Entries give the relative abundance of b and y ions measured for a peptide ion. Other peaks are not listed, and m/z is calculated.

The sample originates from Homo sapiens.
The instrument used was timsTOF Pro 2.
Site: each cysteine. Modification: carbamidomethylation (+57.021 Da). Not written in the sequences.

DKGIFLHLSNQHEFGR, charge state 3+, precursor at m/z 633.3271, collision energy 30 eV
323.159 706 y5^2
379.209 320 y3
487.726 813 y8^2
508.251 839 y4
544.268 559 y9^2
612.797 573 y10^2
627.336 573 b11^2
645.310 826 y5
669.339 999 y11^2
674.387 333 b6
742.873 293 y12^2
799.415 719 y13^2
811.446 386 b7
827.926 706 y14^2
974.444 360 y8
1011.562 333 b9
1087.528 573 y9
1224.587 426 y10
1484.739 266 y12

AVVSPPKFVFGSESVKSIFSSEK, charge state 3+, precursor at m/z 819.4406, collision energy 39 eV
270.181 571 b3
357.213 630 b4
363.187 571 y3
454.266 155 b5
463.253 464 y8^2
512.787 488 y9^2
536.813 535 b10^2
551.319 904 b6
597.288 392 y5
664.341 238 y12^2
710.372 595 y6
797.404 333 y7
873.975 999 b17^2
889.454 464 y16^2
925.499 119 y8
925.551 250 b9
1002.028 619 y18^2
1047.567 333 b20^2
1050.554 654 y19^2
1094.070 166 y20^2
1129.641 155 b11
1143.604 178 y21^2
1193.139 428 y22^2
1216.672 404 b12
1240.642 571 y11
1327.674 642 y12
1345.715 369 b13
1432.747 428 b14

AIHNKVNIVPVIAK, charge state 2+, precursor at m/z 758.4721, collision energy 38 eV
218.150 294 y2
322.187 540 b3
331.234 294 y3
430.302 153 y4
436.230 505 b4
527.355 999 y5
564.325 165 b5
626.424 118 y6
663.394 118 b6
739.508 270 y7
777.437 282 b7
853.551 388 y8
890.521 329 b8
952.619 458 y9
989.589 376 b9
1185.710 247 b11
1194.757 658 y11
1298.794 118 b12
1331.816 270 y12
1369.831 129 b13

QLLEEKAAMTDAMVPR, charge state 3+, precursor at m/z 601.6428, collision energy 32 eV
272.172 234 y2
355.234 81 b3
371.240 628 y3
502.281 999 y4
558.292 89 b10^2
573.318 564 y5
595.805 362 y11^2
651.324 467 b12^2
660.326 379 y12^2
688.345 758 y6
781.389 89 y14^2
789.392 435 y7
920.433 467 y8
991.470 451 y9
1062.507 491 y10
1319.645 508 y12

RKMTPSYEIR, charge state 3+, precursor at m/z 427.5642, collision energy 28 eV
285.203 148 b2
288.203 619 y2
334.174 64 y5^2
351.192 387 b6^2
382.701 528 y6^2
416.244 297 b3
417.246 754 y3
517.292 251 b4
580.309 664 y4
667.341 999 y5
701.376 303 b6
764.394 400 y6
865.441 277 y7

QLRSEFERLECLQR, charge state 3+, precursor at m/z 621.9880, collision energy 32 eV
303.178 884 y2
523.773 901 b8^2
576.292 884 y4
614.326 393 b5
625.819 770 y9^2
690.340 720 y10^2
705.335 590 y5
724.851 753 b11^2
733.856 999 y11^2
761.394 639 b6
845.422 999 b13^2

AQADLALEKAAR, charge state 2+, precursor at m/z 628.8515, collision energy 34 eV
246.156 124 y2
271.140 142 b3
317.193 319 y3
386.167 260 b4
445.288 337 y4
499.251 130 b5
570.288 201 b6
574.331 372 y5
683.372 65 b7
687.415 674 y6
758.452 887 y7
871.536 242 y8
986.563 396 y9
1011.547 71 b10
1057.600 999 y10
1185.659 177 y11

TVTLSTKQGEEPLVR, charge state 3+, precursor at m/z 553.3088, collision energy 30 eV
274.187 380 y2
400.219 349 y7^2
484.324 634 y4
528.296 999 y9^2
578.820 555 y10^2
613.367 587 y5
622.336 714 y11^2
678.878 396 y12^2
729.402 619 y13^2
731.430 555 b7
799.431 619 y7
927.489 619 y8
1055.584 159 y9
1156.632 254 y10
1243.664 380 y11
1356.748 698 y12